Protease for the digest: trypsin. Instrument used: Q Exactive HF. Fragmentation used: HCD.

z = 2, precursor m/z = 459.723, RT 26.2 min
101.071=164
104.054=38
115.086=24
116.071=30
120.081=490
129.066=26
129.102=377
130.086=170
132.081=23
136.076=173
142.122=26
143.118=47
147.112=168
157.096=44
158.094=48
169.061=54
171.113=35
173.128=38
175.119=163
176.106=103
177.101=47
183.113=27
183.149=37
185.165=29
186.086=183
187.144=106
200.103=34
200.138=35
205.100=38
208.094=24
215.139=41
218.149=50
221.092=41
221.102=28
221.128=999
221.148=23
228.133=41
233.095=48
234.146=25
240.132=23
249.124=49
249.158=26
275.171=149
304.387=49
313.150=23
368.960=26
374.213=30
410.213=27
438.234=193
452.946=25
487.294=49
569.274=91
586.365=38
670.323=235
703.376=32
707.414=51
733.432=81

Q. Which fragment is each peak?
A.
101.071	GA-CO internal
104.054	imm. M
120.081	imm. F
129.066	GA internal
129.102	y1-H2O
130.086	y1-NH3
136.076	imm. Y
147.112	y1
200.138	y2-H2O
205.100	TM-CO internal
218.149	y2
221.092	YG internal
221.128	a2
233.095	TM internal
249.124	b2
275.171	y3
438.234	y4
569.274	y5
670.323	y6

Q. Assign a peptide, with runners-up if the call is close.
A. TFTMYGAK
Assignment confidence: firm